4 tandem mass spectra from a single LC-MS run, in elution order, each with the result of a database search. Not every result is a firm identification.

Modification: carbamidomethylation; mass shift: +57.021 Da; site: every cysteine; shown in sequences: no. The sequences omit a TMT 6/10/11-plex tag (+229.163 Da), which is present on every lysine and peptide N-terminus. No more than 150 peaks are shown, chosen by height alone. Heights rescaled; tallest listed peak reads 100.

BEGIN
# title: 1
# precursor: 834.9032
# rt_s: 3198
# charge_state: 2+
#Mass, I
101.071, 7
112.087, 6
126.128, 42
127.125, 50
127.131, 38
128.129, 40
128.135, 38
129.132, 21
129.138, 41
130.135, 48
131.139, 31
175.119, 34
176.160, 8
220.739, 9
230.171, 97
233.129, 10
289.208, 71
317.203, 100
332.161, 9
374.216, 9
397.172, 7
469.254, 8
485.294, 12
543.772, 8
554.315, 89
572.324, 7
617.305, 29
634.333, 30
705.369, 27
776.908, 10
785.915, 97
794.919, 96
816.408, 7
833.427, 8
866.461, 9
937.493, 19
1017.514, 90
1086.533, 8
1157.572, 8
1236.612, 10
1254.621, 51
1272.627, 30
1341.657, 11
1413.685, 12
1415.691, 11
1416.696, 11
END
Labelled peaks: 175.12 = y1 +R, 374.22 = y3 +AQ, 634.33 = y5 +PY, 705.37 = y6 +A, 1017.51 = y9 +PSQ, 317.20 = b1 +S, 485.29 = b3 +PA, 617.31 = y5-NH3, 816.41 = y7-NH3, 1086.53 = y10-H3PO4, 543.77 = y10-H3PO4++, 1157.57 = y11-H3PO4, 1254.62 = y12-H3PO4, 554.32 = b4-H3PO4, 866.46 = b7-H3PO4, 937.49 = b8-H3PO4, 289.21 = a1, 785.92 = parent-H3PO4++, 332.16 = int(APY), 101.07 = immonium Q, 112.09 = immonium R-NH3, 230.17 = tag ion, 126.13 = reporter, 127.13 = reporter, 127.13 = reporter, 128.13 = reporter, 128.14 = reporter, 129.13 = reporter, 129.14 = reporter, 130.14 = reporter, 131.14 = reporter
Candidates:
1) SPAS[+79.9663]PSQAPYAQR, confident
Modified residues: phosphorylation on S4; Elemental formula: C66[13C]4H111N19[15N]O25P; From protein: Cytoplasmic polyadenylation element-binding protein 3 (Cpeb3, Q7TN99); Position in protein: 194-206; Neutral mass: 1667.792 Da

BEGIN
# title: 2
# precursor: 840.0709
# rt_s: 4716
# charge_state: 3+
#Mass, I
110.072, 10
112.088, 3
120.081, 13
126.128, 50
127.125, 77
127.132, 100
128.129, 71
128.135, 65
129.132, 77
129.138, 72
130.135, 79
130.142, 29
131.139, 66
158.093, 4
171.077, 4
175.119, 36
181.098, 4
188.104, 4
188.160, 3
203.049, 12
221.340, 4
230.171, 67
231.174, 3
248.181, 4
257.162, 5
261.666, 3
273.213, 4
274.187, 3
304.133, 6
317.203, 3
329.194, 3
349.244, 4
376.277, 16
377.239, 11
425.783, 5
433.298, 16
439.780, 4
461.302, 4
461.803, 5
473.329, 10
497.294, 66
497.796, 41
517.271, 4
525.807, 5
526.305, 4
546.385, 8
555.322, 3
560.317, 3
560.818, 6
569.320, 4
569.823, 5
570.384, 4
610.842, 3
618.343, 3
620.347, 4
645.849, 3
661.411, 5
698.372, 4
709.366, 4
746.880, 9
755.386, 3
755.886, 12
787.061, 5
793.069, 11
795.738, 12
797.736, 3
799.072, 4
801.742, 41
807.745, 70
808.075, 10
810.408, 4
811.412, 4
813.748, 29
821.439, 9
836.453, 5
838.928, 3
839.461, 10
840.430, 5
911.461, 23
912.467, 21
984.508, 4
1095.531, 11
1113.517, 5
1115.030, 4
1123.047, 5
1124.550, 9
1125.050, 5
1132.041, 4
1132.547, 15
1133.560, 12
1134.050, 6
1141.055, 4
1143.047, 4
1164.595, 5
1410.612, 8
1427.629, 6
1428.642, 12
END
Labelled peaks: 175.12 = y1 +R, 274.19 = y2 +V, 709.37 = y6, 810.41 = y7 +T, 911.46 = y8 +T, 1113.52 = y10 +SD, 377.24 = b1 +F, 439.78 = b4++ +KGS, 497.29 = b5++ +D, 525.81 = b6++ +G, 158.09 = y1-NH3, 257.16 = y2-NH3, 1427.63 = y14-H3PO4, 560.32 = b7-H3PO4++, 610.84 = b8-H3PO4++, 755.39 = b11-H3PO4++, 349.24 = a1, 112.09 = immonium R-NH3, 120.08 = immonium F, 230.17 = tag ion, 126.13 = reporter, 127.13 = reporter, 127.13 = reporter, 128.13 = reporter, 128.14 = reporter, 129.13 = reporter, 129.14 = reporter, 130.14 = reporter, 130.14 = reporter, 131.14 = reporter, 231.17 = tag ion isotope, 497.80 = b5++ isotope, 526.31 = b6++ isotope, 912.47 = y8 isotope
Candidates:
1) FKGSDGS[+79.9663]TSSDTTSNSFVR, possible
2) FKGSDGST[+79.9663]SSDTTSNSFVR, possible
3) FKGSDGSTS[+79.9663]SDTTSNSFVR, unlikely
From protein: Voltage-dependent L-type calcium channel subunit beta-2 (Cacnb2, Q8CC27); Position in protein: 48-66; Neutral mass: 2517.191 Da

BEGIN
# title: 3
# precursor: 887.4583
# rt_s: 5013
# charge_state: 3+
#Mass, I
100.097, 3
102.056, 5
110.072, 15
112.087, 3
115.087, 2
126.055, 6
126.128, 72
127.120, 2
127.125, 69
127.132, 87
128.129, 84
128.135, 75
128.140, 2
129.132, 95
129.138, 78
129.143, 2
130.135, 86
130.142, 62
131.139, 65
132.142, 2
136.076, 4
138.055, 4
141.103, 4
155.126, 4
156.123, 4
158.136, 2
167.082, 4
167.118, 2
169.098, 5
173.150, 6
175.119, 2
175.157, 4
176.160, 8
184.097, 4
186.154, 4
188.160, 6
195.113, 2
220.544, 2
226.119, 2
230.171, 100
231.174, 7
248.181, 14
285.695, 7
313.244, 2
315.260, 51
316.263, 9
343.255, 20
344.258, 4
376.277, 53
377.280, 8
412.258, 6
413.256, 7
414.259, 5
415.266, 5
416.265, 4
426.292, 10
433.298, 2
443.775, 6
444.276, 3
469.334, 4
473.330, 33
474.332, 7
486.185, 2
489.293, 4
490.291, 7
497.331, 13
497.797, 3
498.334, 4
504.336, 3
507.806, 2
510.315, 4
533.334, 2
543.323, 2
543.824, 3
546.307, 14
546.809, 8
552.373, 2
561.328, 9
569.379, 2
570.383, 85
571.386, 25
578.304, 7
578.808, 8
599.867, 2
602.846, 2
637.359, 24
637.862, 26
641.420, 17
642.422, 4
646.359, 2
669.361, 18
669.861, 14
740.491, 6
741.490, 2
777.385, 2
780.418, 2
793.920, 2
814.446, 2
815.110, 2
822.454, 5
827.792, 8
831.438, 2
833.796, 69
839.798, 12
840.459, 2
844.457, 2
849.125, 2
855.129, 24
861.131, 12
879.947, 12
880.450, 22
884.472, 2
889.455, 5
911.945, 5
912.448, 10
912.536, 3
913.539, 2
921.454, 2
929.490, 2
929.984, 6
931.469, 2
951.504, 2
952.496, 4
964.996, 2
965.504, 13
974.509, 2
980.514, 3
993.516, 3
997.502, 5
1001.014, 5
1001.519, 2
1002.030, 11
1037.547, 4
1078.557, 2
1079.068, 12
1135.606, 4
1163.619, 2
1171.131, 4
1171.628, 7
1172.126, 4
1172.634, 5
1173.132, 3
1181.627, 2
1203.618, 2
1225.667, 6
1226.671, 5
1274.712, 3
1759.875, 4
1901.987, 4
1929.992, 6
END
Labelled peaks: 376.28 = y1 +K, 473.33 = y2 +P, 570.38 = y3 +P, 285.70 = y3++, 641.42 = y4 +A, 740.49 = y5 +V, 912.54 = y7 +GD, 1225.67 = y10 +PSE, 343.26 = b1 +I, 490.29 = b2 +M[+15.9949], 561.33 = b3 +A, 884.47 = b6 +PPE, 578.30 = b8++ +RD, 552.37 = y3-H2O, 426.29 = b2-CH4SO, 497.33 = b3-CH4SO, 543.32 = b3-H2O, 669.36 = b10-H3PO4++, 911.95 = b15-H3PO4++, 315.26 = a1, 533.33 = a3, 486.19 = int(PSEGD), 102.06 = immonium E, 112.09 = immonium R-NH3, 230.17 = tag ion, 126.13 = reporter, 127.12 = reporter, 127.13 = reporter, 127.13 = reporter, 128.13 = reporter, 128.14 = reporter, 128.14 = reporter, 129.13 = reporter, 129.14 = reporter, 129.14 = reporter, 130.14 = reporter, 130.14 = reporter, 131.14 = reporter, 132.14 = reporter isotope, 231.17 = tag ion isotope, 316.26 = a1 isotope, 344.26 = b1 isotope, 377.28 = y1 isotope, 474.33 = y2 isotope, 498.33 = b3-CH4SO isotope, 571.39 = y3 isotope, 578.81 = b8++ isotope, 642.42 = y4 isotope, 669.86 = b10-H3PO4++ isotope, 741.49 = y5 isotope, 912.45 = b15-H3PO4++ isotope, 913.54 = y7 isotope, 1226.67 = y10 isotope
Candidates:
1) IM[+15.9949]APPERDLS[+79.9663]PSEGDVAPPK, confident
Modified residues: oxidation on M2 and phosphorylation on S10; Elemental formula: C107[13C]8H189N26[15N]2O39PS; From protein: Capping protein inhibiting regulator of actin like (Cracdl, E9Q3M9); Position in protein: 603-622; Neutral mass: 2659.353 Da

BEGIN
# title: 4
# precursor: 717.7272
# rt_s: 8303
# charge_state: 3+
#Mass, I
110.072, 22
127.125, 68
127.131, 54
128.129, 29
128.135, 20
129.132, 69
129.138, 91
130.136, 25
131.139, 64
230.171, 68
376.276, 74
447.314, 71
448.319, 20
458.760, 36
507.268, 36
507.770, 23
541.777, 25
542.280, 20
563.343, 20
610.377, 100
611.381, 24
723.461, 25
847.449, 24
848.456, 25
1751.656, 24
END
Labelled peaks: 376.28 = y1 +K, 447.31 = y2 +A, 610.38 = y3 +Y, 723.46 = y4 +L, 563.34 = b3 +FSV, 847.45 = b7-H3PO4, 230.17 = tag ion, 127.13 = reporter, 127.13 = reporter, 128.13 = reporter, 128.14 = reporter, 129.13 = reporter, 129.14 = reporter, 130.14 = reporter, 131.14 = reporter, 448.32 = y2 isotope, 611.38 = y3 isotope, 848.46 = b7-H3PO4 isotope
Candidates:
1) FSVGSAS[+79.9663]PSSVLLYAK, possible
2) FSVGS[+79.9663]ASPSSVLLYAK, unlikely
Neutral mass: 2150.160 Da

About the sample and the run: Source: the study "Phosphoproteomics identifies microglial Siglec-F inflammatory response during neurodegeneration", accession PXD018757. The biological source of the sample is Mus musculus. Recorded for this sample: method: TMT labelled, phosphopeptide enrichment, LC-MS/MS. Proteolysis: trypsin. The data were collected using HCD fragmentation.